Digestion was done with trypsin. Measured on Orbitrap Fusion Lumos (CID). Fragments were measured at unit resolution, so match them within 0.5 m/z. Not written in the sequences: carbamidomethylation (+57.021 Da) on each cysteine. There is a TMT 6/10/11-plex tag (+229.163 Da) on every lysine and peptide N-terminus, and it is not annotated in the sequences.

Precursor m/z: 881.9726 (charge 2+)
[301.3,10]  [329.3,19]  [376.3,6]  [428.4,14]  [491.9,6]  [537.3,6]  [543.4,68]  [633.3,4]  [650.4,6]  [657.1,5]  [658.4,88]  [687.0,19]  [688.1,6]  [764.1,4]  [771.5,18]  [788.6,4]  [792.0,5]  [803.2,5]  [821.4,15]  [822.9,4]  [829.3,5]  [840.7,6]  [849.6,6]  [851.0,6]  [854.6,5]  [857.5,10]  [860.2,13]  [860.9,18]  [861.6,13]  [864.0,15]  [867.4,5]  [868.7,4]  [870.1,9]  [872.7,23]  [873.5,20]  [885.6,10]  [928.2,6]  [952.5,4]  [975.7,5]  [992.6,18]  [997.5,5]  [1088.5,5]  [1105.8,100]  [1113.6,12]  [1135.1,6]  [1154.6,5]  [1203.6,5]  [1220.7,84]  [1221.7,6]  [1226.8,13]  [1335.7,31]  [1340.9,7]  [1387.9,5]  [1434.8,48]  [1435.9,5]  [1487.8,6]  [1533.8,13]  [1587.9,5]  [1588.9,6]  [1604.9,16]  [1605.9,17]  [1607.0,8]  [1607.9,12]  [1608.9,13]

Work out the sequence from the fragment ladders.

Since the precursor at m/z 881.9726 has charge 2+, its neutral mass is 1761.931 Da.

We read the y series from the C-terminus, starting from water plus a proton (19.018):
y? 537.3: +518.3 = a gap, not read here
y? 650.4: +113.1 = L/I
y? 992.6: +342.2 = a gap that could be R + W
y? 1105.8: +113.2 = L/I
y? 1220.7: +114.9 = D
y? 1335.7: +115.0 = D
y? 1434.8: +99.1 = V
From the last y ion up to MH+: 328.1 = V with the terminal +229.16

b ions, from the N-terminus, starting at a proton (1.007):
b1 329.3: +328.3 = V with the terminal +229.16
b2 428.4: +99.1 = V
b3 543.4: +115.0 = D
b4 658.4: +115.0 = D
b5 771.5: +113.1 = L/I
b6 885.6: +114.1 = N
b8 1113.6: +228.0 = a gap that could be D + L/I, or E + V, or M + P, or N + N
b9 1226.8: +113.2 = L/I
b10 1340.9: +114.1 = N
b11 1487.8: +146.9 = F
b12 1588.9: +101.1 = T
How far from the last b ion to MH+ minus water? 156.0 = R

Combined: VVDDLN<gap 228.0>LNFTR. These steps give only the mass of each gap. Read L as L or I.

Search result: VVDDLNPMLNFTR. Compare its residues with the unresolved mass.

Gap 228.0 -> PM (228.093)
The peptide's calculated mass is 1761.929 Da.

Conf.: 99%
Explained peaks:
y4+: 537.3
y5+: 650.4
y8+: 992.6
y9+: 1105.8
y10+: 1220.7
y11+: 1335.7
y12+: 1434.8
b1+: 329.3
b2+: 428.4
b3+: 543.4
b4+: 658.4
b5+: 771.5
b6+: 885.6
b8+: 1113.6
b9+: 1226.8
b10+: 1340.9
b11+: 1487.8
b12+: 1588.9
y5-NH3+: 633.3
y7-NH3+: 861.6
y8-NH3+: 975.7
y10-NH3+: 1203.6
b6-NH3+: 868.7
a1+: 301.3
y10+ isotope: 1221.7
y12+ isotope: 1435.9